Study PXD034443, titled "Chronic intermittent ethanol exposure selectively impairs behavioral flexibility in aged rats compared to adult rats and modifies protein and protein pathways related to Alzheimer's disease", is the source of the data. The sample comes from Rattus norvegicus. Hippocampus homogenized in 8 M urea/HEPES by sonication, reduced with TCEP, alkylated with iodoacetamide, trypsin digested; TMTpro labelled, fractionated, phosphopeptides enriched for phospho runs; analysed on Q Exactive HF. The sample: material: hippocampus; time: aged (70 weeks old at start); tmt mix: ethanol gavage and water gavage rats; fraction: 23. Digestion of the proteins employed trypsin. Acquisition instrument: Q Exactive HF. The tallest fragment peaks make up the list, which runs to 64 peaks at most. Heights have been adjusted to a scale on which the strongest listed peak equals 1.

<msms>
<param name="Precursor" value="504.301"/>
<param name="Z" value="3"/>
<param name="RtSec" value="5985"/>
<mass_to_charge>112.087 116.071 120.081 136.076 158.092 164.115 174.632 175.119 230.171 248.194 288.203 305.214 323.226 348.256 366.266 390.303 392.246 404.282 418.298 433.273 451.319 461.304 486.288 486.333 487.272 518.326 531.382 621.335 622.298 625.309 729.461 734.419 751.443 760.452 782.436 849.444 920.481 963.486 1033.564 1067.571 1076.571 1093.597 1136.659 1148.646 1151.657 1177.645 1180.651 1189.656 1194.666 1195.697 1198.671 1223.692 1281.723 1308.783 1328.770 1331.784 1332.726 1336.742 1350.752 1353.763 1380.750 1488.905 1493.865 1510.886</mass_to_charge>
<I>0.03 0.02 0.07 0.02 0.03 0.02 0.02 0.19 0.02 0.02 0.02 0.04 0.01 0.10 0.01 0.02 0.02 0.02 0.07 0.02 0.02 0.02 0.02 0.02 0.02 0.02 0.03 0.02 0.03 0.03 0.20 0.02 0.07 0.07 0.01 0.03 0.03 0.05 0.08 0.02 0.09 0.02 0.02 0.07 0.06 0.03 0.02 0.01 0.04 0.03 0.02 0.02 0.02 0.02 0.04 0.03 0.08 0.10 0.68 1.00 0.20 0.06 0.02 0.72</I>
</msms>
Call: (+304.21)-IINDLLQSLR plus a sodium ion in place of a proton (+21.982 Da), site not determined
How sure: 0.90
Neutral mass: 1509.881 Da
Fragment annotation:
175.119	y1
288.203	y2
729.461	y6
1093.597	y9
418.298	b1
531.382	b2
782.436	b4
1136.659	b7
1223.692	b8
158.092	y1-NH3
849.444	y7-NH3
963.486	y8-NH3
1076.571	y9-NH3
390.303	a1
1195.697	a8
1510.886	p
112.087	imm. R-NH3
305.214	cleaved tag